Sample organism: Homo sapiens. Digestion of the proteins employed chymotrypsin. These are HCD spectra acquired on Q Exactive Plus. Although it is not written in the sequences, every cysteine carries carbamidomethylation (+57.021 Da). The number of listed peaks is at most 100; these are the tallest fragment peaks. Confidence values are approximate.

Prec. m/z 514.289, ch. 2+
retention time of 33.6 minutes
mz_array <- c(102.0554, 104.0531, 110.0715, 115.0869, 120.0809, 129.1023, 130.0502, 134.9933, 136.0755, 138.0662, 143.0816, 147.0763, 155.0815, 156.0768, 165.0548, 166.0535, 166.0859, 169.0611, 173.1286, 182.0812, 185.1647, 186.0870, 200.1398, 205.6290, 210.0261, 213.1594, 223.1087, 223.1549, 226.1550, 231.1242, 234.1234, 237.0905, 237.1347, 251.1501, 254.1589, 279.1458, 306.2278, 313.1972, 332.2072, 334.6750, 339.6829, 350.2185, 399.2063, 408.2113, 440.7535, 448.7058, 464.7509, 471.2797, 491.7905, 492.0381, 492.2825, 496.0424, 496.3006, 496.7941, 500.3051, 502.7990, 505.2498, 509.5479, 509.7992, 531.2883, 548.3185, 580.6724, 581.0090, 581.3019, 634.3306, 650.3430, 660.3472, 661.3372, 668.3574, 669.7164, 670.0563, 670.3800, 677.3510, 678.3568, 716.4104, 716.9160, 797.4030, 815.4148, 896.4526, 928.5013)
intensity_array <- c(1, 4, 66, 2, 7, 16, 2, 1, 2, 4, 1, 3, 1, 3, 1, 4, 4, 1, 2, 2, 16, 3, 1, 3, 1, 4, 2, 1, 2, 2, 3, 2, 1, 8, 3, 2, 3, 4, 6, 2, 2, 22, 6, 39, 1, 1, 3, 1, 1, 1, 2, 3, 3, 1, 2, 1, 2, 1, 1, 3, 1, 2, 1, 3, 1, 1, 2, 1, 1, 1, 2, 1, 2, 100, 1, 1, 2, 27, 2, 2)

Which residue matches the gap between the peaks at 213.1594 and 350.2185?
Subtraction gives 137.0591, which matches the residue mass of histidine (H) (137.0589).

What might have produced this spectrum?
#1 VLHPRTTGF (confidence 0.98)

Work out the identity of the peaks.
mz,ion
110.07,H immonium
120.08,F immonium
166.09,y1
185.16,a2
213.16,b2
223.11,y2
223.15,int. LH-CO
251.15,int. LH
254.16,int. PR
332.21,b3-H2O
339.68,y6++
350.22,b3
399.21,y7-H2O++
408.21,y7++
464.75,y8++
581.30,y5
660.35,y6-H2O
661.34,y6-NH3
678.36,y6
797.40,y7-H2O
815.41,y7
928.50,y8

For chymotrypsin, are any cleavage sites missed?
Missed after L2; count 1.

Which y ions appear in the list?
y1, y2, y5, y6, y7 and y8.

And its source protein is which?
Lysocardiolipin acyltransferase 1 (LCLAT1, Q6UWP7), residues 230 to 238.